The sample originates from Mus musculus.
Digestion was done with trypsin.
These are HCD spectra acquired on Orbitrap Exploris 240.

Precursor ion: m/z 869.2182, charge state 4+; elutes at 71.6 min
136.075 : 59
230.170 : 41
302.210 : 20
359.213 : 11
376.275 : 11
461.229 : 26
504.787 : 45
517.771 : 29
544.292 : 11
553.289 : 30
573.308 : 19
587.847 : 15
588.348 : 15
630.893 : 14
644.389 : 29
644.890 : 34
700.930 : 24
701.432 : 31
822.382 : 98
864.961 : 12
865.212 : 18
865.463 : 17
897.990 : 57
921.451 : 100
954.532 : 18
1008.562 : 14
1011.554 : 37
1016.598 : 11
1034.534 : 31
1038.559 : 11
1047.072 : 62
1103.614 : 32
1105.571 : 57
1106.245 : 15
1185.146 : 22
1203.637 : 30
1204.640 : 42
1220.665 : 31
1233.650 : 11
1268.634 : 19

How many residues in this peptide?
The peptide is 24 residues long.

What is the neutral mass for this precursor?
From (m/z − 1.00728) × 4 we get 3472.844 Da.

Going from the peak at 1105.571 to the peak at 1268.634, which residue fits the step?
A difference of 163.063 is observed; it matches tyrosine (Y), residue mass 163.063.

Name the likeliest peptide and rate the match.
(+229.16)-EQGYDVIAYLANIGQK(+229.16)EDFEEARK(+229.16)
ID confidence: firm
Close rivals: none found

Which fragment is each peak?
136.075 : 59 imm. Y
230.170 : 41 cleaved tag
302.210 : 20 y3^2
359.213 : 11 b1
376.275 : 11 y1
461.229 : 26 none
504.787 : 45 y6^2
517.771 : 29 none
544.292 : 11 b3
553.289 : 30 y7-H2O^2
573.308 : 19 none
587.847 : 15 none
588.348 : 15 none
630.893 : 14 none
644.389 : 29 none
644.890 : 34 none
700.930 : 24 none
701.432 : 31 none
822.382 : 98 b5
864.961 : 12 precursor-NH3^4
865.212 : 18 precursor-NH3^4+i
865.463 : 17 precursor-NH3^4+2i
897.990 : 57 y11^2
921.451 : 100 b6
954.532 : 18 y12^2
1008.562 : 14 y6
1011.554 : 37 y13^2
1016.598 : 11 none
1034.534 : 31 b7
1038.559 : 11 y14-NH3^2
1047.072 : 62 y14^2
1103.614 : 32 y15^2
1105.571 : 57 b8
1106.245 : 15 none
1185.146 : 22 y16^2
1203.637 : 30 none
1204.640 : 42 none
1220.665 : 31 y17^2
1233.650 : 11 b18^2
1268.634 : 19 b9

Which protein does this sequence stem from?
Argininosuccinate synthase (Ass1, P16460), residues 26 to 49.